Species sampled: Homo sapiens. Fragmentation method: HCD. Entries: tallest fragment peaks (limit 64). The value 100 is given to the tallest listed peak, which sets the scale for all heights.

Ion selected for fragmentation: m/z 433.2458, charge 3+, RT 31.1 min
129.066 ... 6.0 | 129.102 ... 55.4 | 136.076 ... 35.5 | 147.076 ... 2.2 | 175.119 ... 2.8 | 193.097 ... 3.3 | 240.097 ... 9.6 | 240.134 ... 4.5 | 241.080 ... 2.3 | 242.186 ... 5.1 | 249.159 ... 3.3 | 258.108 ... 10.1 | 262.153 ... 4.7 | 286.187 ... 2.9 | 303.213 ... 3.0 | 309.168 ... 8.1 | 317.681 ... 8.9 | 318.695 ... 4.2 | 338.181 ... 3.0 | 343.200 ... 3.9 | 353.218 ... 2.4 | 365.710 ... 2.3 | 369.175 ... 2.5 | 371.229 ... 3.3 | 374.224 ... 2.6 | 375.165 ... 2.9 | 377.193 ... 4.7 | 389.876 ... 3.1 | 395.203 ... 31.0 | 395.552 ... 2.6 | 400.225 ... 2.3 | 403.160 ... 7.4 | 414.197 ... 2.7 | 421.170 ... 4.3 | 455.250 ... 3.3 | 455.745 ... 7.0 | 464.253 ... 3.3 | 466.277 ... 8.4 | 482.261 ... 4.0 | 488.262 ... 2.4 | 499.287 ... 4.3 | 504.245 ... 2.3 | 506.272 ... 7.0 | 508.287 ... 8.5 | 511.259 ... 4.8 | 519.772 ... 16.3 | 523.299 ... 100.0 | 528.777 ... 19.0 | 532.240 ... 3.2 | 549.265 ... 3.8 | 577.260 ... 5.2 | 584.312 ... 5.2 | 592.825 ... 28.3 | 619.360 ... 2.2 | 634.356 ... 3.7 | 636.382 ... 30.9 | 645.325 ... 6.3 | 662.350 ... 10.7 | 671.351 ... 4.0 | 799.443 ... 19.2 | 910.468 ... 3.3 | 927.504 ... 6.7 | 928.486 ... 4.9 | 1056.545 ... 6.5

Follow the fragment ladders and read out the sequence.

Charge 3+ and m/z 433.2458 put the neutral mass of the precursor at 1296.716 Da.

y series read C-terminus first; origin at water plus a proton (19.018):
y2 303.213: +284.195 = a gap consistent with K + R
y3 466.277: +163.064 = Y
y4 523.299: +57.022 = G
y5 636.382: +113.083 = L/I
y6 799.443: +163.061 = Y
y7 927.504: +128.061 = Q
y8 1056.545: +129.041 = E
Remaining mass between the last y ion and MH+: 241.18 = a gap consistent with K + L/I

From a start of one proton (1.007), the b ions read from the N-terminal end:
b2 242.186: +241.179 = a gap consistent with K + L/I
b3 371.229: +129.043 = E
b4 499.287: +128.058 = Q
b5 662.350: +163.063 = Y

The steps fix <241.179>EQYLGY<284.195>, where a mass stands for residues that they leave open. L is written for L/I.

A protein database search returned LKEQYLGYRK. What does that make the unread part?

241.179 Da is LK, whose residues add up to 241.179.
284.195 Da is RK, whose residues add up to 284.196.
Its calculated mass is 1296.719 Da, and the precursor gives 1296.716.

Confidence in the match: 0.99
Ions assigned:
  129.102 y1-H2O
  136.076 imm. Y
  240.097 int(EQ-H2O)
  242.186 b2
  258.108 int(EQ)
  262.153 y4++
  286.187 y2-NH3
  303.213 y2
  318.695 y5++
  353.218 b3-H2O
  371.229 b3
  377.193 int(GYR)
  395.552 y9+++
  400.225 y6++
  403.160 int(EQY-H2O)
  421.170 int(EQY)
  455.745 y7-NH3++
  464.253 y7++
  466.277 y3
  482.261 b4-NH3
  499.287 b4
  506.272 y4-NH3
  519.772 y8-H2O++
  523.299 y4
  528.777 y8++
  549.265 int(KEQY)
  584.312 y9-NH3++
  592.825 y9++
  619.360 y5-NH3
  634.356 a5
  636.382 y5
  645.325 b5-NH3
  662.350 b5
  799.443 y6
  910.468 y7-NH3
  927.504 y7
  1056.545 y8